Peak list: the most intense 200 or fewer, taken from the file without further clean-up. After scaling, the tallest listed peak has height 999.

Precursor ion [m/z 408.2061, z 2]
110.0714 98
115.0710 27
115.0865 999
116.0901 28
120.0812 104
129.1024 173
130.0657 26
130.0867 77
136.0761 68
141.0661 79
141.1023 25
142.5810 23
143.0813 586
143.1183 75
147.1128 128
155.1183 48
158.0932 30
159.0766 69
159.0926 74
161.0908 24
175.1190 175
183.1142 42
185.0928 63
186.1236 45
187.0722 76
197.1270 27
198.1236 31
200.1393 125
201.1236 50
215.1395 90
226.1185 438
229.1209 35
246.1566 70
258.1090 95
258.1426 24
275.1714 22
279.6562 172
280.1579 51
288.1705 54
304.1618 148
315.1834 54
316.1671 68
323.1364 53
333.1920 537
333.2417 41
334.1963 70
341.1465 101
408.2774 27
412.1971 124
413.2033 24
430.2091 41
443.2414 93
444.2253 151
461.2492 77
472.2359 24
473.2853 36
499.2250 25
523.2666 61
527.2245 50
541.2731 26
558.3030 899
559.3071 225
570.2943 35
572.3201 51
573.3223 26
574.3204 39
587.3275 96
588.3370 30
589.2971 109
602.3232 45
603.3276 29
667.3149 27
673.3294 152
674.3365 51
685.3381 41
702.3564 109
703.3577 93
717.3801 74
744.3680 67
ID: AADPQWK - very strong, 99%
PTMs: none
Chemical formula: C37H54N10O11
Cleavages seen: 6 of 6
Protein: Urokinase-type plasminogen activator (PLAU, P00749)
Location: 362-368
Neutral mass: 814.398 Da
Peptide ends: one end was not made by the enzyme
Order not shown by the fragments: none
Fragment assignments:
a(2)	115.09
a(2) isotope	116.09
y(1)-H2O	129.10
y(1)-NH3	130.09
b(2)	143.08
y(1)	147.11
internal-AD-CO	159.08
imm. W	159.09
internal-AD	187.07
internal-PQ-CO	198.12
internal-PQ	226.12
b(3)	258.11
y(4)++	279.66
y(4)++ isotope	280.16
y(2)-H2O	315.18
y(2)-NH3	316.17
y(2)	333.19
y(2) isotope	334.20
internal-DPQ	341.15
internal-PQW	412.20
internal-PQW isotope	413.20
y(3)-H2O	443.24
y(3)-NH3	444.23
y(3)	461.25
internal-DPQW	527.22
y(4)-NH3	541.27
y(4)	558.30
y(4) isotope	559.31
y(5)	673.33
y(5) isotope	674.34
y(6)	744.37

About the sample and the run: The origin of the sample is Homo sapiens. Recorded for this sample: material: urine; method: Orbitrap Exploris 480, FAIMS 3 compensation voltages, 180 min gradient. The digesting enzyme was trypsin. Ion dissociation was performed by HCD.